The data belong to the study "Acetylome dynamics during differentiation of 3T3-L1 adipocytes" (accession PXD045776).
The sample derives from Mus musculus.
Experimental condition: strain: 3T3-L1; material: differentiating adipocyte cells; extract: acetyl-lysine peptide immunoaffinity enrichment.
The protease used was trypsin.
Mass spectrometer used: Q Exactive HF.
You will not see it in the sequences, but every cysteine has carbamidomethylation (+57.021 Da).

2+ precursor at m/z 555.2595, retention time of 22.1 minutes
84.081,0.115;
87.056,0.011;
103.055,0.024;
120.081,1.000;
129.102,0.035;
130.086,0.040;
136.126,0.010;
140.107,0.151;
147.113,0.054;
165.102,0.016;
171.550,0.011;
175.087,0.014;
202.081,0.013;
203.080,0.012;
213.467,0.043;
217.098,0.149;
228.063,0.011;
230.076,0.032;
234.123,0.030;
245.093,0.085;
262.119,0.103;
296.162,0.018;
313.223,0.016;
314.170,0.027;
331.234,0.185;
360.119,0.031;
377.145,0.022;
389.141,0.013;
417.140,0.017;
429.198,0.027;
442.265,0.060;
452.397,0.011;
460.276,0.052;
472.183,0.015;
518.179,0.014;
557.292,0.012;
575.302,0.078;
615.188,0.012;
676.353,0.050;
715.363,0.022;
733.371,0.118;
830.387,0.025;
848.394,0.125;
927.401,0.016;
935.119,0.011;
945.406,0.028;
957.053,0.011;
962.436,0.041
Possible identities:
* FNDGTDEK(prop)K [90%]
Chemical formula: C47H72N12O19
Monoisotopic mass: 1108.5037 Da
Mass error: +0.7 ppm
Explained intensity: 81%
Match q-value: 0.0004
Species: Mus musculus
Residues whose order the peaks leave open: none
Identified fragments:
84.081,0.115 [Imm-K-17];
87.056,0.011 [Imm-N];
103.055,0.024 [n/a];
120.081,1.000 [Imm-F];
129.102,0.035 [y1-18];
130.086,0.040 [y1-17];
136.126,0.010 [n/a];
140.107,0.151 [n/a];
147.113,0.054 [y1];
165.102,0.016 [n/a];
171.550,0.011 [n/a];
175.087,0.014 [n/a];
202.081,0.013 [internal ND-28];
203.080,0.012 [n/a];
213.467,0.043 [n/a];
217.098,0.149 [n/a];
228.063,0.011 [n/a];
230.076,0.032 [internal ND];
234.123,0.030 [a2];
245.093,0.085 [b2-17];
262.119,0.103 [b2];
296.162,0.018 [internal EK(prop)-18];
313.223,0.016 [y2-18];
314.170,0.027 [internal EK(prop)];
331.234,0.185 [y2];
360.119,0.031 [b3-17];
377.145,0.022 [b3];
389.141,0.013 [n/a];
417.140,0.017 [b4-17];
429.198,0.027 [internal DEK(prop)];
442.265,0.060 [y3-18];
452.397,0.011 [n/a];
460.276,0.052 [y3];
472.183,0.015 [n/a];
518.179,0.014 [n/a];
557.292,0.012 [y4-18];
575.302,0.078 [y4];
615.188,0.012 [n/a];
676.353,0.050 [y5];
715.363,0.022 [y6-18];
733.371,0.118 [y6];
830.387,0.025 [y7-18];
848.394,0.125 [y7];
927.401,0.016 [n/a];
935.119,0.011 [n/a];
945.406,0.028 [n/a];
957.053,0.011 [n/a];
962.436,0.041 [y8]